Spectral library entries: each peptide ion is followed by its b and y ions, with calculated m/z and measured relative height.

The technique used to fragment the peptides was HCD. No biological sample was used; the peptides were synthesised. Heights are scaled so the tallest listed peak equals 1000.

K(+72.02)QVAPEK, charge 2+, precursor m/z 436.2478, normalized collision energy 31
147.113 (570) = y1
222.626 (4) = y4^2+
276.155 (98) = y2
298.674 (1) = b5^2+
329.182 (611) = b2
363.195 (6) = b6^2+
373.208 (1000) = y3
428.250 (419) = b3
444.245 (562) = y4
499.287 (235) = b4
543.314 (673) = y5
596.340 (35) = b5
671.372 (193) = y6
725.383 (42) = b6

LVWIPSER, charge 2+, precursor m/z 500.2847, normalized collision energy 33
175.119 (154) = y1
213.160 (152) = b2
244.627 (78) = y4^2+
391.194 (38) = y3
399.239 (103) = b3
488.246 (1000) = y4
601.330 (260) = y5
787.410 (855) = y6
886.478 (61) = y7

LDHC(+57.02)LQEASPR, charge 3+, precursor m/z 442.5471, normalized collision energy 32
175.119 (360) = y1
229.118 (112) = b2
272.172 (649) = y2
359.204 (749) = y3
366.177 (113) = b3
430.241 (1000) = y4
484.219 (20) = b8^2+
526.208 (265) = b4
559.283 (636) = y5
639.292 (168) = b5
687.342 (134) = y6
767.350 (125) = b6
800.426 (71) = y7
896.393 (15) = b7

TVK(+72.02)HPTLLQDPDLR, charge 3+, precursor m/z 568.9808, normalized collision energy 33
175.119 (159) = y1
201.123 (243) = b2
250.645 (176) = y4^2+
288.203 (1000) = y2
308.158 (11) = y5^2+
318.179 (7) = b5^2+
368.703 (78) = b6^2+
372.188 (14) = y6^2+
401.239 (79) = b3
403.230 (82) = y3
425.245 (37) = b7^2+
481.787 (12) = b8^2+
500.283 (957) = y4
538.298 (199) = b4
584.322 (15) = y10^2+
615.310 (258) = y5
635.351 (17) = b5
652.852 (11) = y11^2+
736.399 (113) = b6
743.368 (356) = y6
752.910 (43) = y12^2+
849.483 (258) = b7
856.452 (129) = y7
962.567 (113) = b8
969.536 (45) = y8
1070.584 (33) = y9
1090.625 (13) = b9
1167.637 (211) = y10
1205.652 (23) = b10